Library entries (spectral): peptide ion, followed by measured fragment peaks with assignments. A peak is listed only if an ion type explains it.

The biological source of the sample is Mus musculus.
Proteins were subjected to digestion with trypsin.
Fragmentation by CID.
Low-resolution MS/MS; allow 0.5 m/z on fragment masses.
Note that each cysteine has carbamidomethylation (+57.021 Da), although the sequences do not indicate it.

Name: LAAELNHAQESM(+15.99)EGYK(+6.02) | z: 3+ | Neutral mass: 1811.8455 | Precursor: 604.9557
m/z (Th) | Rel. Int. | Ion
:--- | :--- | :---
814.8 | 999 | y14^2+
715.1 | 259 | y12^2+
850.6 | 181 | y15^2+
185.2 | 172 | b2
779.3 | 134 | y13^2+
658.5 | 125 | y11^2+
736.2 | 82 | y6
865.4 | 79 | y7
256.2 | 73 | b3
385.3 | 61 | b4
497.4 | 58 | y8^2+
373.2 | 40 | y3
Certainty: near certain, 99%

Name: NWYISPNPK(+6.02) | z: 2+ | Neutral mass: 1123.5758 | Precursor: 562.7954
m/z (Th) | Rel. Int. | Ion
:--- | :--- | :---
824.5 | 999 | y7
553.8 | 788 | parent-H2O^2+
548.2 | 775 | y5
301.2 | 624 | b2
661.4 | 562 | y6
825.5 | 485 | y7 M+1
464.2 | 462 | b3
250.3 | 253 | y2
549.1 | 228 | y5 M+1
273.1 | 214 | a2
461.2 | 212 | y4
284.2 | 172 | b2-NH3
Certainty: near certain, 99%

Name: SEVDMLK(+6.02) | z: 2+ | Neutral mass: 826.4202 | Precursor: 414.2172
m/z (Th) | Rel. Int. | Ion
:--- | :--- | :---
611.3 | 999 | y5
217.1 | 425 | b2
612.3 | 360 | y5 M+1
189.1 | 167 | a2
512.1 | 152 | y4
306.5 | 134 | y5^2+
397.2 | 43 | y3
316.1 | 39 | b3
513.1 | 33 | y4 M+1
199.1 | 26 | b2-H2O
266.2 | 23 | y2
153.2 | 22 | y1
Certainty: near certain, 99%

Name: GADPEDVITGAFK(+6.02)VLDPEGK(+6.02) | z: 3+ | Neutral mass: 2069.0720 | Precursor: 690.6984
m/z (Th) | Rel. Int. | Ion
:--- | :--- | :---
610.1 | 999 | y17^3+
971.5 | 404 | y18^2+
648.3 | 376 | y18^3+
914.0 | 350 | y17^2+
436.3 | 199 | y4
244.0 | 183 | b3
905.0 | 151 | y17-H2O^2+
959.6 | 126 | b19^2+
470.1 | 105 | b5
763.4 | 97 | y7
866.6 | 95 | b17^2+
898.2 | 77 | b9
Certainty: near certain, 99%